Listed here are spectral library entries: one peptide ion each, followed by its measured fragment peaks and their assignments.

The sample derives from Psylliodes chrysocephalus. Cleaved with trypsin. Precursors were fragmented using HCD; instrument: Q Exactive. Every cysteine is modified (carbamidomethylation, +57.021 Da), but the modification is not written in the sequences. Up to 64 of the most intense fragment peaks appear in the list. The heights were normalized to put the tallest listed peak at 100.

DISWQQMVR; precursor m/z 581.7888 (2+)
84.045 2 immonium Q-NH3
84.081 9
86.097 31 immonium L/I
87.056 2
88.040 2 a1
101.071 5 immonium Q
110.071 4
120.081 6
129.102 14
130.065 2
130.086 2
132.081 3
136.076 6
141.103 2
143.118 6
147.113 3
156.101 3
157.134 3
159.092 19 immonium W
173.128 8
175.119 14 y1
183.112 3
187.087 4
187.107 3
187.144 2
197.129 4
199.180 5
201.123 100 a2
204.135 2
215.139 5
227.175 2
229.118 20 b2
233.129 2
240.171 2
243.135 2
246.124 12 internal-SW-CO
274.118 12 internal-SW
274.187 6 y2
298.139 2 b3-H2O
300.191 2
315.145 2 internal-WQ
316.150 6 b3
402.178 3 internal-SWQ
405.228 7 y3
407.188 2
415.701 2 y6-NH3²⁺
424.212 2 y6²⁺
435.269 2
484.219 2 b4-H2O
488.257 2
516.261 2 y4-NH3
533.286 17 y4
564.300 3
632.347 2
644.321 5 y5-NH3
661.346 32 y5
687.368 2
719.379 3
792.433 2
847.422 14 y6
917.431 2 y7-NH3
921.473 5
934.457 40 y7
1034.556 4
Chance of being right: 99%

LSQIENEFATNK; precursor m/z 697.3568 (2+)
101.071 54 immonium Q
102.055 4 immonium E
105.066 4
129.065 5
129.102 12 y1-H2O
130.086 6 y1-NH3
133.043 4
147.113 11 y1
155.117 5
173.129 16 a2
183.112 6 b2-H2O
187.144 9
197.128 20
201.123 14 b2
214.155 12 internal-QI-CO
215.139 87
216.098 30 internal-SQ
225.123 22
226.118 9
234.145 14
242.149 3 internal-QI
243.134 92
261.155 16 y2
310.211 6
311.170 37 b3-H2O
319.106 9
329.182 33 b3
338.207 9
345.174 8 y3-NH3
355.163 12
356.218 11
362.203 26 y3
363.189 6
414.271 5 a4
415.225 3 y4-H2O
421.240 4
433.241 18 y4
439.254 12
442.191 5
442.264 5 b4
457.264 5
519.223 9
570.279 5
575.765 4
579.774 3
580.308 19 y5
588.295 100
588.787 13
709.357 9 y6
719.339 17
806.360 5 y7-NH3
823.396 27 y7
879.370 12
934.417 8 y8-H2O
936.391 50
938.384 3
952.437 63 y8
1037.437 70
1065.521 43 y9
1150.524 17
1151.513 8
1176.542 6 y10-NH3
1193.562 5
1280.602 7 y11
Chance of being right: 90%

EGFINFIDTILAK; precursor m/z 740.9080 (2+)
120.081 100 immonium F
129.102 10 y1-H2O
130.087 7 y1-NH3
136.076 9
147.113 14 y1
157.133 4
159.076 4 a2
159.091 9
169.061 9 b2-H2O
169.097 5
175.119 4
177.103 8 internal-GF-CO
183.149 5
187.071 46 b2
199.181 11 internal-IL-CO
200.139 6 y2-H2O
201.123 4 y2-NH3
205.097 8 internal-GF
211.145 6
218.150 19 y2
227.175 14 internal-IL
228.134 14 internal-IN
233.165 22 internal-FI-CO
234.124 5 internal-NF-CO
244.093 4
261.159 6 internal-FI
262.119 7 internal-NF
282.180 4
288.134 16
306.144 6 a3
312.155 7 internal-IDT-H2O
316.129 14 b3-H2O
330.168 8 internal-IDT
331.233 23 y3
334.139 66 b3
357.178 5
375.204 12 internal-FIN
401.219 22
403.158 5
419.229 9
429.211 9 b4-H2O
443.254 11
444.208 4
444.319 6 y4
516.245 9
543.257 5 b5-H2O
544.236 8 b5-NH3
545.270 6
545.364 14 y5
590.320 4
591.272 7
628.329 6
660.394 33 y6
686.349 8
690.325 13 b6-H2O
704.358 8
760.355 4
773.477 42 y7
817.445 4
920.546 36 y8
1017.563 9 y9-NH3
1034.588 67 y9
1115.556 8
1147.676 20 y10
Chance of being right: 99%